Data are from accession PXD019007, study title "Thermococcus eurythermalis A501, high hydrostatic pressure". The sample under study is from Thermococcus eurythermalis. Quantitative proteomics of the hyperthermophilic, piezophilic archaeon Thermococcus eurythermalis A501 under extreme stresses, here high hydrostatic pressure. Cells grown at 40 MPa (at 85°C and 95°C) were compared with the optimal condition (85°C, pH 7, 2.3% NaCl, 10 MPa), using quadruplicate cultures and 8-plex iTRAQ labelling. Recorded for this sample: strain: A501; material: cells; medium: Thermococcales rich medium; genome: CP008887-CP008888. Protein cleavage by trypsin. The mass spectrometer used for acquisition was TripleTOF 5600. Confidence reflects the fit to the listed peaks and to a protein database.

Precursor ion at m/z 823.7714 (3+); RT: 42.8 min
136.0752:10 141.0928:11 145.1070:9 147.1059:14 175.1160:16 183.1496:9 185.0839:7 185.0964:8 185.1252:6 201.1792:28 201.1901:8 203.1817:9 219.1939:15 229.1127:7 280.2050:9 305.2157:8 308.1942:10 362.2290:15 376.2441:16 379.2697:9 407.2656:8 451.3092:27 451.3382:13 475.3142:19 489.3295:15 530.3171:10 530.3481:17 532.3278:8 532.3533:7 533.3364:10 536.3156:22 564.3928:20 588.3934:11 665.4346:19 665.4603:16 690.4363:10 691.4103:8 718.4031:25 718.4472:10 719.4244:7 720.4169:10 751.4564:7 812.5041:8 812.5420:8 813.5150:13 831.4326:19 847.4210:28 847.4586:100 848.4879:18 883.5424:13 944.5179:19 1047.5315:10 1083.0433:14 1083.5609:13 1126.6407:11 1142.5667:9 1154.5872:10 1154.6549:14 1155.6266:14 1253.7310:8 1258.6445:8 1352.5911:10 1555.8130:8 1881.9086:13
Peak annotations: 175.12 = y1 +R; 530.32 = y4 +EIL; 831.43 = y6 +WD; 1258.64 = y10; 1555.81 = y13 +PAE; 1881.91 = y15 +YY; 1047.53 = y17++ +IV; 376.24 = b1 +[+304.2054]-A; 489.33 = b2 +I; 588.39 = b3 +V; 751.46 = b4 +Y; 1142.57 = y9-NH3; 1083.04 = b16-NH3++; 136.08 = immonium Y
Proposed sequence: [+304.2054]-AIVYYPAEVGRDWDEILR
Confidence in the match: high
Molecular formula: C107[13C]7H173N28[15N]O32
Monoisotopic mass: 2468.3007 Da
Precursor error: -3.4 ppm
Explained intensity: 19%
Bonds covered: 9 of 17
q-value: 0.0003
Organism: Thermococcus eurythermalis
Residues the ladder does not order: P6-E8, V9-D12, W13-D14, E15-L17